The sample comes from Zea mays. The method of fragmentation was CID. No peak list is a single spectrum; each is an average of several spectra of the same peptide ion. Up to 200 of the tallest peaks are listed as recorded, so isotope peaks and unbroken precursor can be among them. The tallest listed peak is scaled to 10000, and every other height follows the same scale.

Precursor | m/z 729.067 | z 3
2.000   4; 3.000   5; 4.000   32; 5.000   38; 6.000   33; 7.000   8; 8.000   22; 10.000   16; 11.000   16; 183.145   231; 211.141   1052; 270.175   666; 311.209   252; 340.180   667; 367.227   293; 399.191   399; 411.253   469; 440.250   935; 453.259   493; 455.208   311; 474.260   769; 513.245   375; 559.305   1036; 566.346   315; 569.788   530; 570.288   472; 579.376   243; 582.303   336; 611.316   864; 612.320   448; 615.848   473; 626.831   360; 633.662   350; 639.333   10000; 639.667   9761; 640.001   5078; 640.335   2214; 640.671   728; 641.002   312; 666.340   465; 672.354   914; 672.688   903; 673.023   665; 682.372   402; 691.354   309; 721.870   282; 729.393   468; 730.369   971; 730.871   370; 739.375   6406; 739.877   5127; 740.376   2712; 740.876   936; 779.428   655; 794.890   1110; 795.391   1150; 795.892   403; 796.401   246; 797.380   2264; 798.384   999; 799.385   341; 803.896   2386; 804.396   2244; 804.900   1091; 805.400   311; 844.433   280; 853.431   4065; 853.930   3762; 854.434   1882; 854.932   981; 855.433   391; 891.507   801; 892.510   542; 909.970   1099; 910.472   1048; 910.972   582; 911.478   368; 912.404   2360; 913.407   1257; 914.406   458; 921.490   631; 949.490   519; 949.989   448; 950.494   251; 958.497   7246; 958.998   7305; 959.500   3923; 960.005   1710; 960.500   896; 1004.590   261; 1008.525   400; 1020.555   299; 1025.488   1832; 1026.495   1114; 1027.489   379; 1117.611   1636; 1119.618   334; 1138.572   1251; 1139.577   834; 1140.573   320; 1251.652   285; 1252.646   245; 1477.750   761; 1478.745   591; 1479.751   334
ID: GLVPIVEPEILLDGEHGIER (99%)
Mods: none | Chemical formula: C98H161N25O31 | Share of listed intensity explained: 88% | Bonds covered: 13 of 19 | Residues the ladder does not order: G1-L2, P8-E9, G14-E15, G17-R20
Matched peaks: y_4 (474.260); y_5 (611.316); y_7 (797.380); y_7++ (399.191); y_8 (912.404); y_9 (1025.488); y_9++ (513.245); y_10 (1138.572); y_10++ (569.788); y_11 (1251.652); y_13 (1477.750); y_13++ (739.375); y_14++ (803.896); y_15++ (853.431); y_16++ (909.970); y_17++ (958.497); y_17+++ (639.333); y_18+++ (672.354); b_3 (270.175); b_4 (367.227); b_6 (579.376); y_14-H2O++ (794.890); y_15-H2O++ (844.433); y_17-H2O++ (949.490); internal PI-CO (183.145); internal PI (211.141); internal PEI (340.180); internal PEIL (453.259); internal VEPE (455.208); internal PEILL (566.346); y_10++ isotope (570.288); y_5 isotope (612.320); y_17+++ isotope (639.667); y_17+++ 2nd isotope (640.001); y_17+++ 3rd isotope (640.335); y_18+++ isotope (672.688); y_18+++ 2nd isotope (673.023); y_13++ isotope (739.877); y_13++ 2nd isotope (740.376); y_13++ 3rd isotope (740.876); y_14-H2O++ isotope (795.391); y_14-H2O++ 2nd isotope (795.892); y_14-H2O++ 3rd isotope (796.401); y_7 isotope (798.384); y_7 2nd isotope (799.385); y_14++ isotope (804.396); y_14++ 2nd isotope (804.900); y_14++ 3rd isotope (805.400); y_15++ isotope (853.930); y_15++ 2nd isotope (854.434); y_15++ 3rd isotope (854.932); y_16++ isotope (910.472); y_16++ 2nd isotope (910.972); y_16++ 3rd isotope (911.478); y_8 isotope (913.407); y_8 2nd isotope (914.406); y_17-H2O++ isotope (949.989); y_17-H2O++ 2nd isotope (950.494); y_17++ isotope (958.998); y_17++ 2nd isotope (959.500); y_17++ 3rd isotope (960.005); y_9 isotope (1026.495); y_9 2nd isotope (1027.489); y_10 isotope (1139.577); y_10 2nd isotope (1140.573); y_11 isotope (1252.646); y_13 isotope (1478.745); y_13 2nd isotope (1479.751)